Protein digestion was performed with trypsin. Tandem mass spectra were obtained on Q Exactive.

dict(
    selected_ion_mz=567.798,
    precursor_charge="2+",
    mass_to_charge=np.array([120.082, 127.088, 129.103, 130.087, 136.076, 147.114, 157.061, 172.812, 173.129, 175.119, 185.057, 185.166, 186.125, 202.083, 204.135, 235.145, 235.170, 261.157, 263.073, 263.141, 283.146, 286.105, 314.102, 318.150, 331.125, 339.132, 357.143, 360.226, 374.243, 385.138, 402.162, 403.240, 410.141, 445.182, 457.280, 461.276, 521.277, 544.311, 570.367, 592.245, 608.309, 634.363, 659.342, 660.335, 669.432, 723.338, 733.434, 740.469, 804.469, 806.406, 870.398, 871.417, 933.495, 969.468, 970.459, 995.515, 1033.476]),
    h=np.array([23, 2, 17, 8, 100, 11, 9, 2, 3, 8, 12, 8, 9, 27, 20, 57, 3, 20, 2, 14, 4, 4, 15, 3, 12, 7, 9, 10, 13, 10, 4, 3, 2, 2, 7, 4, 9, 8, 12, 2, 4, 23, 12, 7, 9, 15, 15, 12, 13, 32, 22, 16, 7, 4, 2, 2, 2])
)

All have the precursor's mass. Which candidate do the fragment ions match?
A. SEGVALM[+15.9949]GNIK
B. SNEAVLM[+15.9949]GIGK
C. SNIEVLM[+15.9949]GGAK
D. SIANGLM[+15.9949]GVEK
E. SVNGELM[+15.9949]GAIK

B, SNEAVLM[+15.9949]GIGK. b and y ions matched in the spectrum: 2 for A, 11 for B, 3 for C, 1 for D and 1 for E.

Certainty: confident
Fragment ions: y1 147.114, y2 204.135, y4 374.243, y5 521.277, y6 634.363, y7 733.434, y8 804.469, y9 933.495, b2 202.083, b3 331.125, b4 402.162, y1-H2O 129.103, y1-NH3 130.087, y2-H2O 186.125, y5-CH4SO 457.280, y6-CH4SO 570.367, y7-CH4SO 669.432, y8-CH4SO 740.469, b2-NH3 185.057, b3-NH3 314.102, b4-NH3 385.138, b10-H2O 970.459, int LM[+15.9949]G 318.150